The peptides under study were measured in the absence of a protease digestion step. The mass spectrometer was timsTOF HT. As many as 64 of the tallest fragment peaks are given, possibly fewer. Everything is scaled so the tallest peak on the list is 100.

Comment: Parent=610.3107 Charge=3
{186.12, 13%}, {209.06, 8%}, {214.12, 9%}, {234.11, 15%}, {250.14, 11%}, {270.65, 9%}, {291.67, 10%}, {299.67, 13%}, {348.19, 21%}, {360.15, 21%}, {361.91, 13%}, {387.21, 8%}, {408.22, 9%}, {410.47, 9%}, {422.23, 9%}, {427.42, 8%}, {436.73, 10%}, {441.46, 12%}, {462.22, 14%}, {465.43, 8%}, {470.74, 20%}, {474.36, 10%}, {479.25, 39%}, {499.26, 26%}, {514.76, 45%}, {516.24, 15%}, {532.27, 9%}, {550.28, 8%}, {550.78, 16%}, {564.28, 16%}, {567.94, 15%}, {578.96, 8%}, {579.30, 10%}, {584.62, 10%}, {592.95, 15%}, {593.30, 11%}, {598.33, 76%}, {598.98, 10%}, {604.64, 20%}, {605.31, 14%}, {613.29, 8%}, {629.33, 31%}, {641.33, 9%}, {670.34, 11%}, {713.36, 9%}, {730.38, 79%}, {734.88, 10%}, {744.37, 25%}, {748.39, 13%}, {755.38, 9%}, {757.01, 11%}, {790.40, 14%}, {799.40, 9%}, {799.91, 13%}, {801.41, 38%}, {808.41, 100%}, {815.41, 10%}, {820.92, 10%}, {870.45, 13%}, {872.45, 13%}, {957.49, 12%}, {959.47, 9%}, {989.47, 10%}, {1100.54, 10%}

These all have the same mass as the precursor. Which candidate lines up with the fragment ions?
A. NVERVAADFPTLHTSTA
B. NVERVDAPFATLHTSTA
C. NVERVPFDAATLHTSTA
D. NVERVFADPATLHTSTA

Answer: C

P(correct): 0.99
Marked peaks:
186.12: a2
214.12: b2
250.14: b4^2
299.67: b5^2
348.19: b6^2
436.73: y9^2
470.74: b8-NH3^2
479.25: b8^2
499.26: b4
514.76: b9^2
516.24: y5
550.28: b10^2
598.33: b5
604.64: parent-NH3^3
629.33: y6
730.38: y7
734.88: y14-H2O^2
799.40: y15-H2O^2
799.91: y15-H2O^2 M+1
801.41: y8
808.41: y15^2
870.45: b16^2
872.45: y9
957.49: b8